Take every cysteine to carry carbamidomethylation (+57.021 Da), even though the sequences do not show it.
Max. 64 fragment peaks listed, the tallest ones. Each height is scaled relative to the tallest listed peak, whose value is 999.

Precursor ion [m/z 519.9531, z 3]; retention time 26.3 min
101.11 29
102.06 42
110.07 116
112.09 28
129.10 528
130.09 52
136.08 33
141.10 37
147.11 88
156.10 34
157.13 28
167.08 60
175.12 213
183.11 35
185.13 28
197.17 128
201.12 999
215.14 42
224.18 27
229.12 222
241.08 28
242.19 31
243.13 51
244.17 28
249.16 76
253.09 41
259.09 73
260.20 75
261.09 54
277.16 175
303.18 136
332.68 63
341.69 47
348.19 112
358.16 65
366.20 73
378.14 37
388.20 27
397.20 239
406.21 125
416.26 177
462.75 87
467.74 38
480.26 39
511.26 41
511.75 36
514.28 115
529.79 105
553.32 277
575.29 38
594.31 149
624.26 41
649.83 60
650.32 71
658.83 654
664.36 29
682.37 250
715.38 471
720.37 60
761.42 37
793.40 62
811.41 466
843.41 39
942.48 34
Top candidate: KIEEVVERANNTR
Assignment confidence: firm
Mods: none
Formula: C64H112N22O23
Explained intensity: 30%
Cleavages seen: 8 of 12
Neutral mass: 1556.837 Da
Interpreted peaks: a1+ = 101.11, Imm-E = 102.06, Imm-R-NH3 = 112.09, y1+ = 175.12, b2-H2O+ = 224.18, b2+ = 242.19, EEV internal = 358.16, y6++ = 366.20, y8++ = 480.26, precursor-NH3+++ = 514.28, y9++ = 529.79, y5+ = 575.29, y10++ = 594.31, y11-H2O++ = 649.83, y11-NH3++ = 650.32, y11++ = 658.83, y12++ = 715.38, y7-NH3+ = 843.41, y8-NH3+ = 942.48

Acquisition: Sample species: Homo sapiens. Sample conditions: method: Q Exactive, LC-MS/MS. The proteins had been digested by trypsin. Fragmentation method: HCD.